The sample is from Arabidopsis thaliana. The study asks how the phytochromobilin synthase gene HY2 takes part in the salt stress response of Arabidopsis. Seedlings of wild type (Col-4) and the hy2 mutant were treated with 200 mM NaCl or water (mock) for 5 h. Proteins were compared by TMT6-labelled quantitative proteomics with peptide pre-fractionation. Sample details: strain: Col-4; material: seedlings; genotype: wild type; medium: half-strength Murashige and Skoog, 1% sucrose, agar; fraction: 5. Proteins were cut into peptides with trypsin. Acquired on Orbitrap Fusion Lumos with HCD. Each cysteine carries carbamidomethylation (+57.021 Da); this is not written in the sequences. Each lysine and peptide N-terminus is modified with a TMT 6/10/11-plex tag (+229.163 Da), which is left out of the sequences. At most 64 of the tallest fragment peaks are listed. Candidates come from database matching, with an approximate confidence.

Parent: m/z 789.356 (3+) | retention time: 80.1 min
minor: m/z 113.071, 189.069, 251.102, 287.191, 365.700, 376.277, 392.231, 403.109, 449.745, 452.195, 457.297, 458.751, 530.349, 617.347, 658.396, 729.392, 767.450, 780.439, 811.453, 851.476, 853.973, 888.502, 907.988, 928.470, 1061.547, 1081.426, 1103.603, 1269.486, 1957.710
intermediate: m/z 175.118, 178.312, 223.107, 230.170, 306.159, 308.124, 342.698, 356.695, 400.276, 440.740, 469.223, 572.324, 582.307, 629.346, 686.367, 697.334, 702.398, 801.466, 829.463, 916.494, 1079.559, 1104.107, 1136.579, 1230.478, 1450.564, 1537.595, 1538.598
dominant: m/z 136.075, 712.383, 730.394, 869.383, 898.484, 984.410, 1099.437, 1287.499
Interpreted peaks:
y1+ +R: 175.118
y2+ +M: 306.159
y3+ +Y: 469.223
y4+ +I: 582.307
y5+ +D: 697.334
y7+ +GD: 869.383
y8+ +D: 984.410
y9+ +D: 1099.437
y10+ +M: 1230.478
y11+ +G: 1287.499
y12+ +Y: 1450.564
y13+ +S: 1537.595
b1+ +G: 287.191
b2+ +I: 400.276
b3+ +G: 457.297
b4+ +D: 572.324
b5+ +G: 629.346
b6+ +T: 730.394
b7+ +V: 829.463
b8+ +S: 916.494
b9+ +Y: 1079.559
b10+ +G: 1136.579
y3-NH3+: 452.195
y9-H2O+: 1081.426
y11-H2O+: 1269.486
b6-H2O+: 712.383
b7-H2O+: 811.453
b8-H2O+: 898.484
b9-H2O+: 1061.547
a6+: 702.398
a7+: 801.466
a8+: 888.502
GM internal: 189.069
SY-CO internal: 223.107
SY internal: 251.102
SYG internal: 308.124
DDGD internal: 403.109
Imm-Y: 136.075
whole tag: 230.170
y13+ 13C: 1538.598
Assignment: GIGDGTVSYGMDDGDDIYMR
Reliability: 99%
Other candidates: none in contention
PTMs: only the fixed ones
Calculated mass: 2365.0405 Da
Bond coverage: 18 of 19